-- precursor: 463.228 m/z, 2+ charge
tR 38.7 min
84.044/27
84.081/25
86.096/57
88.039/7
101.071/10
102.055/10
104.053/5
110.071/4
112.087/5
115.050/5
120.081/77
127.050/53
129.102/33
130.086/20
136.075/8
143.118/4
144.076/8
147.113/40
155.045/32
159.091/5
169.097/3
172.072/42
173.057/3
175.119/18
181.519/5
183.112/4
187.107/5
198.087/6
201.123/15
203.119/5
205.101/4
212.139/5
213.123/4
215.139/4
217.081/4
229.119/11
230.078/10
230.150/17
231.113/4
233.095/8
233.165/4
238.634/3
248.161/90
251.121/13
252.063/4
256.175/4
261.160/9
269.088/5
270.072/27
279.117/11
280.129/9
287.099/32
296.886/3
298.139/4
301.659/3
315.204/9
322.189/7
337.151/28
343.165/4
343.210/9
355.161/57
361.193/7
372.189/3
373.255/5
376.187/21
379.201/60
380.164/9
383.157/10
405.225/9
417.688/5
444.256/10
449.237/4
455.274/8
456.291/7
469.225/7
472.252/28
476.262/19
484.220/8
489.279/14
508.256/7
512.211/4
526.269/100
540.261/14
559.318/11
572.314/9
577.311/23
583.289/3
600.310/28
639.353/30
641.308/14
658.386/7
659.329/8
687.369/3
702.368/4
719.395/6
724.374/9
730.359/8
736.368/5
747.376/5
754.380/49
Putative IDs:
- GNDLFMTK (99%)
Formula: C40H64N10O13S
Intensity explained: 59%
Bonds covered: 6 of 7
Neutral mass: 924.441 Da
Order not shown by the fragments: G1-N2
Peak annotations: 526.27 = y4, 248.16 = y2, 120.08 = F immonium, 379.20 = y3, 86.10 = L/I immonium, 754.38 = y6, 172.07 = b2, 147.11 = y1, 129.10 = y1-H2O, 155.05 = b2-NH3, 287.10 = b3, 639.35 = y5, 270.07 = b3-NH3, 84.08 = K-NH3 immonium, 376.19 = internal DLF, 130.09 = y1-NH3, 230.15 = y2-H2O, 201.12 = internal DL-CO, 251.12 = internal FM-CO, 229.12 = internal DL, 279.12 = internal FM, 383.16 = b4-NH3, 230.08 = internal ND, 380.16 = internal FMT, 261.16 = internal LF, 233.10 = internal MT, 144.08 = a2, 88.04 = D immonium, 508.26 = y4-H2O, 361.19 = y3-H2O, 736.37 = y6-H2O, 269.09 = b3-H2O, 104.05 = M immonium, 233.17 = internal LF-CO, 205.10 = internal MT-CO

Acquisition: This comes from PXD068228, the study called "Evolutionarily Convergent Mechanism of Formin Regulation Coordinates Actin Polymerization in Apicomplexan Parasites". Organism of origin: Toxoplasma gondii ME49. Recorded for this sample: strain: ME49; extract: in-gel tryptic digest. Proteins were subjected to digestion with trypsin. Which instrument? Orbitrap Eclipse.